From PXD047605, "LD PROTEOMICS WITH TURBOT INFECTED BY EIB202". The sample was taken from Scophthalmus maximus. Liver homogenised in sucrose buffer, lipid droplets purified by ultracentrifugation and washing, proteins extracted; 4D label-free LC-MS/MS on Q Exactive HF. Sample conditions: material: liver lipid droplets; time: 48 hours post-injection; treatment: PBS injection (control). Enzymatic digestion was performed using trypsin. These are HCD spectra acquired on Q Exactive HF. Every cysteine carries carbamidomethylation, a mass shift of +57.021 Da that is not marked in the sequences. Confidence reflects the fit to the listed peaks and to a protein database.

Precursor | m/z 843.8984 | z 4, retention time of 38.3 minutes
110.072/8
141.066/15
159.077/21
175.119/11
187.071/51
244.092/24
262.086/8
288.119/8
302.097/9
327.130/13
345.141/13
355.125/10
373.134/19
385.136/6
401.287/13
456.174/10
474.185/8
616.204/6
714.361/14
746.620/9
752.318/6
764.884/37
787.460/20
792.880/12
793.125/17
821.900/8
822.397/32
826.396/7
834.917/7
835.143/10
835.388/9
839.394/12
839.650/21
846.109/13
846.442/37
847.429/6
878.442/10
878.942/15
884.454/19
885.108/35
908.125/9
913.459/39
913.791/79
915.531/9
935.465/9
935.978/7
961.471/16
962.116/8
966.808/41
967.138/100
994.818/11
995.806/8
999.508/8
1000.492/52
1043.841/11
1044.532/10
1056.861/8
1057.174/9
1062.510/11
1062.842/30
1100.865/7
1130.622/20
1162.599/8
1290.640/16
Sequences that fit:
1) ADGETCSDGRPTQQLIN[+0.9840]THCSQQGTLDILR (prob. 85%)
2) ADGETCSDGRPTQQLINTHCSQQGTLDILR as its M+1 isotope (prob. 10%)
Either deamidation, or the instrument picked a heavier isotope.
Chemical formula: C135H222N44O53S2
Monoisotopic mass: 3371.5470 Da
Precursor neutral mass: 3371.564 Da
Order not shown by the fragments: A1-D2, S7-D8, G9-R10, P11-Q13, S21-Q22, G24-D27
Peak annotations (best match): 110.07: immonium H, 159.08: a2, 175.12: y1, 187.07: b2, 244.09: b3, 262.09: int. TC, 288.12: int. GET, 302.10: int. DGE, 345.14: a4, 355.13: b4-H2O, 373.13: b4, 401.29: y3, 456.17: b5-H2O, 474.19: b5, 616.20: b6-H2O, 714.36: y12++, 752.32: b14++, 764.88: y13++, 787.46: y7, 822.40: y14++, 839.39: p-H2O++++, 839.65: p-NH3++++, 846.44: y22+++, 878.94: y15++, 913.79: y24+++, 915.53: y8, 935.47: y16++, 967.14: y25+++, 999.51: y17++, 1043.84: y27+++, 1062.84: y28+++, 1130.62: y10, 1162.60: y20++, 1290.64: y11